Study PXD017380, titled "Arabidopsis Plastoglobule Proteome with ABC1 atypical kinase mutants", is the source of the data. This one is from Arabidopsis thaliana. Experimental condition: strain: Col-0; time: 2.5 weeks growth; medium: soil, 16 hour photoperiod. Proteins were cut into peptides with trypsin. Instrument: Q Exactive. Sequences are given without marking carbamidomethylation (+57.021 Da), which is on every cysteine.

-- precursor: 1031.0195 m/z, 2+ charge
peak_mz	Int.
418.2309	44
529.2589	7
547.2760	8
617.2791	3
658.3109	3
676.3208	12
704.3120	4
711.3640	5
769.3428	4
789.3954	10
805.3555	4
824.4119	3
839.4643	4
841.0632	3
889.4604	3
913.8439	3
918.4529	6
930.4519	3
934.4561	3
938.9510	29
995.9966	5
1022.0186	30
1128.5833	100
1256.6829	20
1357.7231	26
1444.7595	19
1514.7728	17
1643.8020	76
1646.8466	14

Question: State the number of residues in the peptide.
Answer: It contains 19 residues.

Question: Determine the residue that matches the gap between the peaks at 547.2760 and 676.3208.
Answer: Subtraction gives 129.0448, which matches the residue mass of glutamate (E) (129.0426).

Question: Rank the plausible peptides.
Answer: ALTESDSTKPLEIEEPSSK [0.99]

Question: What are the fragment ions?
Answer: 418.2309 -> y4, 547.2760 -> y5, 676.3208 -> y6, 789.3954 -> y7, 918.4529 -> y8, 1128.5833 -> y10, 1256.6829 -> y11, 1357.7231 -> y12, 1444.7595 -> y13, 938.9510 -> y17 2+, 617.2791 -> b6, 704.3120 -> b7, 805.3555 -> b8, 1514.7728 -> b14, 1643.8020 -> b15, 529.2589 -> y5-H2O, 658.3109 -> y6-H2O, 930.4519 -> y17-NH3 2+, 1022.0186 -> precursor-H2O 2+

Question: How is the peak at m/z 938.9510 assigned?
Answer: For m/z 938.9510, the assignment is y17 2+: the last 17 residues (TESDSTKPLEIEEPSSK), charge 2+.

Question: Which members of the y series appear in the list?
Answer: y4, y5, y6, y7, y8, y10, y11, y12, y13 and y17.

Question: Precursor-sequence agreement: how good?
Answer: Error +4.0 ppm vs. calculated m/z 1031.0153.

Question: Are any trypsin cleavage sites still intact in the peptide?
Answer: No, none.